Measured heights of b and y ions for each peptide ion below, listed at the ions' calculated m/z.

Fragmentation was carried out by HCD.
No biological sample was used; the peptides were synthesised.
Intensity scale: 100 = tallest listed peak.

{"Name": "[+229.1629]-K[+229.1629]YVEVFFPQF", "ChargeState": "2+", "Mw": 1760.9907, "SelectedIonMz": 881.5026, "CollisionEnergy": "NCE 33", "ms2": [[612.873,100.0,"b6++"],[391.198,84.0,"y3"],[539.339,59.0,"b5++"],[686.407,44.0,"b7++"],[1224.739,29.0,"b6"],[1077.671,18.0,"b5"],[1371.808,18.0,"b7"],[978.602,15.0,"b4"],[294.145,12.0,"y2"],[538.266,11.0,"y4"],[587.428,8.0,"b1"],[750.491,5.0,"b2"],[849.560,5.0,"b3"],[798.963,3.0,"b9++"],[734.934,2.0,"b8++"],[166.086,1.0,"y1"]]}

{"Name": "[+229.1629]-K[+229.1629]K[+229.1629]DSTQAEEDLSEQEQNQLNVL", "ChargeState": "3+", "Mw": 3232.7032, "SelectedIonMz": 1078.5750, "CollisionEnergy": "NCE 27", "ms2": [[530.360,100.0,"b3++"],[910.504,75.0,"b10++"],[967.046,50.0,"b11++"],[852.990,31.2,"b9++"],[1075.083,31.2,"b13++"],[231.170,28.1,"y2"],[788.469,28.1,"b8++"],[1139.113,28.1,"b14++"],[1203.634,28.1,"b15++"],[1010.562,25.0,"b12++"],[345.213,18.8,"y3"],[688.429,18.8,"b6++"],[723.948,18.8,"b7++"],[1267.663,18.8,"b16++"],[458.297,15.6,"y4"],[1059.713,15.6,"b3"],[586.356,9.4,"y5"],[624.400,9.4,"b5++"],[1324.685,9.4,"b17++"],[472.847,6.2,"b2++"],[700.399,6.2,"y6"],[1388.714,6.2,"b18++"],[573.876,3.1,"b4++"],[828.457,3.1,"y7"]]}

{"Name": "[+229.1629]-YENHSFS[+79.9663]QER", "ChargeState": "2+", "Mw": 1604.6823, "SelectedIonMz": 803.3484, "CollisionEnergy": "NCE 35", "ms2": [[175.119,100.0,"y1"],[636.319,60.0,"b3"],[773.378,58.0,"b4"],[522.276,56.0,"b2"],[393.234,47.0,"b1"],[860.410,29.0,"b5"],[432.220,28.0,"y3"],[430.709,17.0,"b5++"],[304.162,14.0,"y2"],[1007.478,11.0,"b6"],[504.243,6.0,"b6++"]]}

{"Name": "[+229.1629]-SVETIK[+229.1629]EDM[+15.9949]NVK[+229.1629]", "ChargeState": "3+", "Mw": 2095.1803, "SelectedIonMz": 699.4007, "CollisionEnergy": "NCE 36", "ms2": [[680.890,100.0,"b8++"],[376.276,37.0,"y1"],[317.202,22.0,"b1"],[545.313,22.0,"b3"],[623.376,22.0,"b7++"],[646.361,18.0,"b4"],[558.855,17.0,"b6++"],[589.387,16.0,"y3"],[416.271,12.0,"b2"],[736.422,12.0,"y4"],[475.344,11.0,"y2"],[759.445,11.0,"b5"],[776.444,8.0,"y9++"],[811.429,6.0,"b10++"],[860.963,6.0,"b11++"],[669.379,5.0,"y7++"],[851.449,4.0,"y5"],[1360.772,4.0,"b8"],[890.500,3.0,"y11++"],[725.921,2.0,"y8++"],[840.966,2.0,"y10++"],[980.492,2.0,"y6"]]}

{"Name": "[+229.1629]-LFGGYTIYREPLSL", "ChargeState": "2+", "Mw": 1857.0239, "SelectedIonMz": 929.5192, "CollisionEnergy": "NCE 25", "ms2": [[343.254,100.0,"b1"],[715.388,66.7,"b10++"],[820.456,33.3,"b12++"],[863.972,33.3,"b13++"]]}

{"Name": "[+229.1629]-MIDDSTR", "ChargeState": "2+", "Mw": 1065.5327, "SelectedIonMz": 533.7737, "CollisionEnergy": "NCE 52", "ms2": [[175.119,100.0,"y1"],[363.199,50.0,"y3"],[361.211,34.0,"b1"],[589.322,23.0,"b3"],[478.226,22.0,"y4"],[704.349,20.0,"b4"],[474.295,13.0,"b2"],[276.167,10.0,"y2"]]}